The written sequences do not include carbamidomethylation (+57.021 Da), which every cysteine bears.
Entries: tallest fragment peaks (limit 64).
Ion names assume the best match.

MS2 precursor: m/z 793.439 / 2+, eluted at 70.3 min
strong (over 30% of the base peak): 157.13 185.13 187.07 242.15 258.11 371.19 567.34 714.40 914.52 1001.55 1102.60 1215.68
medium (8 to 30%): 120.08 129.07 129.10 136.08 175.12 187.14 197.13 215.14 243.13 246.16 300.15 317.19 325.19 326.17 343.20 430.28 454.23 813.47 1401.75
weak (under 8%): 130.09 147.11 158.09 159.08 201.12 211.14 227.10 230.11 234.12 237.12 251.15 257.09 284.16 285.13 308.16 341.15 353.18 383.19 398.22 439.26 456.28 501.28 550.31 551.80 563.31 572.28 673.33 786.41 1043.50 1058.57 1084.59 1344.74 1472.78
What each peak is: 120.08 is immonium F, 129.07 is int(AG), 157.13 is a2, 158.09 is y1-NH3, 159.08 is int(GE-CO), 175.12 is y1, 185.13 is b2, 187.07 is int(GE), 187.14 is int(LT-CO), 197.13 is int(LT-H2O), 201.12 is int(TV), 215.14 is int(LT), 242.15 is b3, 243.13 is int(EL), 246.16 is y2, 251.15 is int(HI), 258.11 is int(AGE), 285.13 is int(FH), 300.15 is int(GEL), 317.19 is y3, 343.20 is a4, 353.18 is b4-H2O, 371.19 is b4, 398.22 is int(FHI), 430.28 is y4, 501.28 is y9++, 550.31 is y5-NH3, 551.80 is y10++, 567.34 is y5, 714.40 is y6, 813.47 is y7, 914.52 is y8, 1001.55 is y9, 1084.59 is y10-H2O, 1102.60 is y10, 1215.68 is y11, 1344.74 is y12, 1401.75 is y13, 1472.78 is y14
Candidates, best first:
1. IAGELTSTVFHIAAR - 99%
Mods: none
Chemical formula: C71H116N20O21
Calculated monoisotopic mass: 1584.8624 Da
Backbone bonds with an ion: 14 of 14
From protein: Pyruvate ferredoxin/flavodoxin oxidoreductase family protein (TDE_0665, Q73PY0)
Protein positions: 102-116
Taxon: Treponema denticola
Observed mass: 1584.863 Da
Residues whose order the peaks leave open: none

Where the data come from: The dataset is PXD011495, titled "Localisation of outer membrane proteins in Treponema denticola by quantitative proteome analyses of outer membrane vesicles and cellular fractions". The sample derives from Treponema denticola ATCC 35405. The sample: strain: ATCC 35405. Protease used: trypsin. Measurements were performed with Q Exactive as the instrument.